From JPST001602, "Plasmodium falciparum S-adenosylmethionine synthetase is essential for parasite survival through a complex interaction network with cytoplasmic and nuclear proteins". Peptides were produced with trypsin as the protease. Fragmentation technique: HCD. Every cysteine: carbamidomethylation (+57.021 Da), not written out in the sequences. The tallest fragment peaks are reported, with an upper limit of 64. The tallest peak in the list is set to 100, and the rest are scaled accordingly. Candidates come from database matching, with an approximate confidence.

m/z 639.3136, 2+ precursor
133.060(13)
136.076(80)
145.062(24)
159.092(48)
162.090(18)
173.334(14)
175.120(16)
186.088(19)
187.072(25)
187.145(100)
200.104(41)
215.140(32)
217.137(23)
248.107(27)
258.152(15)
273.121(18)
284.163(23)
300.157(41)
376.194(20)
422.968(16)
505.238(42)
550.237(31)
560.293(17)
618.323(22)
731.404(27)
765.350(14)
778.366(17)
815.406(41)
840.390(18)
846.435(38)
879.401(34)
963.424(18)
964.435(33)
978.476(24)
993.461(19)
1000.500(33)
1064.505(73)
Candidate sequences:
* GEIVNM(+15.99)LEGSGR 99%
PTMs: oxidation on M6; Molecular formula: C51H88N16O20S; Calculated mass: 1276.6082 Da; Bond coverage: 8 of 11; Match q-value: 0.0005; Precursor neutral mass: 1276.613 Da
Matched peaks:
133.060(13) <n/a>
136.076(80) <n/a>
145.062(24) <n/a>
159.092(48) <n/a>
162.090(18) <n/a>
173.334(14) <n/a>
175.120(16) <y1>
186.088(19) <n/a>
187.072(25) <b2>
187.145(100) <n/a>
200.104(41) <n/a>
215.140(32) <n/a>
217.137(23) <n/a>
248.107(27) <n/a>
258.152(15) <n/a>
273.121(18) <n/a>
284.163(23) <n/a>
300.157(41) <b3>
376.194(20) <y4>
422.968(16) <n/a>
505.238(42) <y5>
550.237(31) <n/a>
560.293(17) <n/a>
618.323(22) <y6>
731.404(27) <n/a>
765.350(14) <y7>
778.366(17) <n/a>
815.406(41) <y8-CH4SO>
840.390(18) <n/a>
846.435(38) <n/a>
879.401(34) <y8>
963.424(18) <n/a>
964.435(33) <n/a>
978.476(24) <y9>
993.461(19) <n/a>
1000.500(33) <n/a>
1064.505(73) <n/a>